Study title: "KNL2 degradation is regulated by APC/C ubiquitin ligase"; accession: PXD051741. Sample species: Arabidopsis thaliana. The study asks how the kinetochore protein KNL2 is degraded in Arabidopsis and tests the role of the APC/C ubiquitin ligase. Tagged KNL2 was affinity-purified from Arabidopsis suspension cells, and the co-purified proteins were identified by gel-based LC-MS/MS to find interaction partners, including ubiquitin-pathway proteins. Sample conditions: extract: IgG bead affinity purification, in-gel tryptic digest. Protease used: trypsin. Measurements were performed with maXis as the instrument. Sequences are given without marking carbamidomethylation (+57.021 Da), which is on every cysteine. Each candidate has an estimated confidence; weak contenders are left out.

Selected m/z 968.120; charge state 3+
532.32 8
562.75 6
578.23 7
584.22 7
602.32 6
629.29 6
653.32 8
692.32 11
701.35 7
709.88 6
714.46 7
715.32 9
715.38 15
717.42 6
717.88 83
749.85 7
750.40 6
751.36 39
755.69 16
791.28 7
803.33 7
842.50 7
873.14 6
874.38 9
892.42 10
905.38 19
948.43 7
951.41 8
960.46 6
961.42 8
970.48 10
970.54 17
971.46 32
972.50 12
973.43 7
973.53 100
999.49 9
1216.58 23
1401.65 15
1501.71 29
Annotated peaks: 1216.58 -> y12+, 1501.71 -> y15+ +PST, 751.36 -> y15++, 999.49 -> y20++, 905.38 -> b8+, 1401.65 -> b13+
Putative peptide: EESTTQQTPGQTIPSTPSSTTDPAPSTR 0.60
Neutral mass: 2901.338 Da